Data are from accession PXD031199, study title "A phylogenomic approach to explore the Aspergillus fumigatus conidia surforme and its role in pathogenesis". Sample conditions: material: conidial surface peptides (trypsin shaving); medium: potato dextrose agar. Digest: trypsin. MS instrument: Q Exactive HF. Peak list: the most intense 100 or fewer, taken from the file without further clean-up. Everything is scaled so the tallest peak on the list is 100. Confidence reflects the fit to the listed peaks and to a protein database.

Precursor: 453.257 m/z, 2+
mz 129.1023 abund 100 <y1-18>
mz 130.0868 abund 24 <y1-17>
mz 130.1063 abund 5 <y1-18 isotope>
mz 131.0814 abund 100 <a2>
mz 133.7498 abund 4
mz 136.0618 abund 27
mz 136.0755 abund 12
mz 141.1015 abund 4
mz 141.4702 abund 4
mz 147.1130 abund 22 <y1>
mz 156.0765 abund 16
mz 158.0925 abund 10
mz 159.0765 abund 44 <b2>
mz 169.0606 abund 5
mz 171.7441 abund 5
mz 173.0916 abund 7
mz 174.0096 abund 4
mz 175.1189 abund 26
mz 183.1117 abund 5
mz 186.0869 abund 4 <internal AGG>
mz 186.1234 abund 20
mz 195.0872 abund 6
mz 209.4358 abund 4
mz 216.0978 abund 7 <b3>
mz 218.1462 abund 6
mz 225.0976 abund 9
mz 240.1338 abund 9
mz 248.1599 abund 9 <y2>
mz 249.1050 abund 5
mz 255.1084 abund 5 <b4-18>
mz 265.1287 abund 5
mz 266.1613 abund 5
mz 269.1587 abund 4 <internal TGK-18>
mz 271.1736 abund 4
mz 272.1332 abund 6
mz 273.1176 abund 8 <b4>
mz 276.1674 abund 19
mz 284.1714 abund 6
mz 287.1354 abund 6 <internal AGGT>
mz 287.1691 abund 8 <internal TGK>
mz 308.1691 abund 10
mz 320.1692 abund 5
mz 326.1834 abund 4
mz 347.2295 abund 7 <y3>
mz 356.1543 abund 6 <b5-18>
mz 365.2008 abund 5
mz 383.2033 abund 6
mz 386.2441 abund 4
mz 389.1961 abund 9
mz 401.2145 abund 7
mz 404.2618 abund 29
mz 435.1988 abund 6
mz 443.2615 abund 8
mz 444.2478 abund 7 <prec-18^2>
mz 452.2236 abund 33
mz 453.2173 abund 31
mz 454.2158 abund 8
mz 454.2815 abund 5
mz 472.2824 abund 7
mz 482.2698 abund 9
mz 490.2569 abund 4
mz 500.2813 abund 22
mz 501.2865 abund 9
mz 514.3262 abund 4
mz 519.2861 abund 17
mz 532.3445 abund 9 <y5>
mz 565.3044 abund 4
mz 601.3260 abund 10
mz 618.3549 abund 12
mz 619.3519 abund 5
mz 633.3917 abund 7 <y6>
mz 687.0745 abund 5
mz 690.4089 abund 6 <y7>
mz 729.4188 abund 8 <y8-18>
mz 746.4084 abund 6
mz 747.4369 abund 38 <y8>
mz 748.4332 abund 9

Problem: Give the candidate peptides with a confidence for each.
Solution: SAGGTGKVTK (confidence 99%)

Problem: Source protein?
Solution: Elongation factor 1-alpha (CNMCM8927_006798, A0AAN5YX83, Aspergillus lentulus), residues 443 to 452.

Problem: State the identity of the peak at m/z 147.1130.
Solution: The m/z 147.1130 peak is y1, meaning the last residue (K), charge 1+.

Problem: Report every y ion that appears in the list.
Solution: y1, y2, y3, y5, y6, y7 and y8.